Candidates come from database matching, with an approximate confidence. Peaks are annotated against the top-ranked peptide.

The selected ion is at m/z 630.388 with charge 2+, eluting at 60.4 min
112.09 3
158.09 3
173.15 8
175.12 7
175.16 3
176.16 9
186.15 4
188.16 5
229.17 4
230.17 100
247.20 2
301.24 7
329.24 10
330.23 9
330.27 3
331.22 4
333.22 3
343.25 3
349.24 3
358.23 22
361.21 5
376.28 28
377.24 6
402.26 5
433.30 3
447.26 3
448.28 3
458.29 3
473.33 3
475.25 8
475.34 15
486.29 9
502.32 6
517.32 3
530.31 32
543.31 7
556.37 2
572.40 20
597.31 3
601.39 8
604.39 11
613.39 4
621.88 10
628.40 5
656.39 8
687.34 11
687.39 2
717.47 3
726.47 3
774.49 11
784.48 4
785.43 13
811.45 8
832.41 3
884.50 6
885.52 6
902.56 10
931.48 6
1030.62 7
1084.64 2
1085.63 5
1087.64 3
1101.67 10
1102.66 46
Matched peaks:
  376.28 y1
  475.34 y2
  604.39 y3
  717.47 y4
  774.49 y5
  902.56 y6
  358.23 b1
  486.29 b2
  543.31 b3
  656.39 b4
  785.43 b5
  884.50 b6
  885.52 y6-NH3
  330.23 a1
  458.29 a2
  628.40 a4
  621.88 p-NH3²⁺
  230.17 tag ion
Match: (+229.16)-QQGIEVK(+229.16) [secure]
Mods: a TMT 6/10/11-plex tag on the N-terminus and a TMT 6/10/11-plex tag on K7 | Elemental formula: C50[13C]8H100N12[15N]2O16 | Theoretical neutral mass: 1258.7651 Da | Intensity explained: 47% | Bond coverage: 6 of 6 | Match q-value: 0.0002 | Residues the ladder does not order: none

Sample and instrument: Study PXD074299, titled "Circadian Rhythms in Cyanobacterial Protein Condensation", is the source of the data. The sample analysed here came from Synechococcus elongatus PCC 7942 = FACHB-805. Recorded for this sample: strain: PCC 7942; time: dusk; extract: insoluble pellet fraction. Enzyme: trypsin. The fragmentation method was HCD, and the measurements were made on Orbitrap Fusion Lumos.